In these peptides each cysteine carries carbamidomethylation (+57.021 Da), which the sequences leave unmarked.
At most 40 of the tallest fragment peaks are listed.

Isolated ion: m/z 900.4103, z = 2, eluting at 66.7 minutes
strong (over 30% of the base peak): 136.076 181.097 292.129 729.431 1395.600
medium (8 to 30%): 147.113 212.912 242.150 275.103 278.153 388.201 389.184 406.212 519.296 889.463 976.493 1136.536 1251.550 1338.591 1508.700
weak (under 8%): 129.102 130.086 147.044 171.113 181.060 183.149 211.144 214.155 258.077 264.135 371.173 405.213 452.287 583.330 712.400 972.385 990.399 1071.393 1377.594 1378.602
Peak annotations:
mz,ion
147.113,y_1 +K
278.153,y_2 +M
406.212,y_3 +Q
519.296,y_4 +L
729.431,y_6 +PI
889.463,y_7 +C
976.493,y_8 +S
1136.536,y_9 +C
1251.550,y_10 +D
1338.591,y_11 +S
1395.600,y_12 +G
1508.700,y_13 +L
292.129,b_2 +YQ
405.213,b_3 +L
1071.393,b_9
129.102,y_1-18
130.086,y_1-17
388.201,y_3-18
389.184,y_3-17
712.400,y_6-17
275.103,b_2-17
1377.594,b_12-17
264.135,a_2
171.113,int. LG
183.149,int. PI-28
211.144,int. PI
214.155,int. QL-28
242.150,int. QL
371.173,int. CPI
452.287,int. PILQ
583.330,int. PILQM
136.076,immonium Y
1378.602,b_12-17 13C
Possible identities:
* YQLGSDCSCPILQMK, almost certain, 99%
Molecular formula: C75H122N20O25S3 | Precursor mass error: +0.5 ppm | Intensity explained: 85% | Backbone bonds with an ion: 12 of 14 | Precursor neutral mass: 1798.806 Da

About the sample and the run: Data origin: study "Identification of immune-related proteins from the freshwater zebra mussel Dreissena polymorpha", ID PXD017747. Species sampled: Dreissena polymorpha. Cleaved with trypsin. The measurements were made on Q Exactive HF.